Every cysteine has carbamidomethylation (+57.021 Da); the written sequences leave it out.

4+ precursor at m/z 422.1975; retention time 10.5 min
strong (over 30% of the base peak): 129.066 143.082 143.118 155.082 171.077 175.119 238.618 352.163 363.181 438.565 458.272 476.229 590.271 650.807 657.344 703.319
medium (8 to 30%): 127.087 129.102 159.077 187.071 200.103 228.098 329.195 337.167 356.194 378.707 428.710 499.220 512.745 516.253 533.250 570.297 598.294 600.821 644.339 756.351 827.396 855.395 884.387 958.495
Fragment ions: 129.066 is b2, 143.082 is internal AA, 159.077 is internal GE-CO, 171.077 is internal P[Oxidation]G, 175.119 is y1, 187.071 is internal GE, 200.103 is b3, 228.098 is internal P[Oxidation]GG, 238.618 is y4^2+, 352.163 is y7^2+, 363.181 is y3, 476.229 is y4, 533.250 is y5, 590.271 is y6, 598.294 is internal P[Oxidation]GRDGV, 650.807 is y13^2+, 703.319 is y7, 884.387 is b10
Shortlist:
#1 GAAGEP[Oxidation]GRDGVP[Oxidation]GGP[Oxidation]GMR - 0.70

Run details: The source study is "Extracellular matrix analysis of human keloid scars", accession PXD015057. The sample derives from Homo sapiens. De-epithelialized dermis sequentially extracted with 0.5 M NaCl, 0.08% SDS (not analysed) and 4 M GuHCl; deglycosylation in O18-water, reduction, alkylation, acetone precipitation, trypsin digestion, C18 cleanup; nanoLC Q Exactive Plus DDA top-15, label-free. The sample: material: dermis (de-epithelialized skin); extract: 4 M guanidine hydrochloride (integral ECM fraction). Cleaved with trypsin.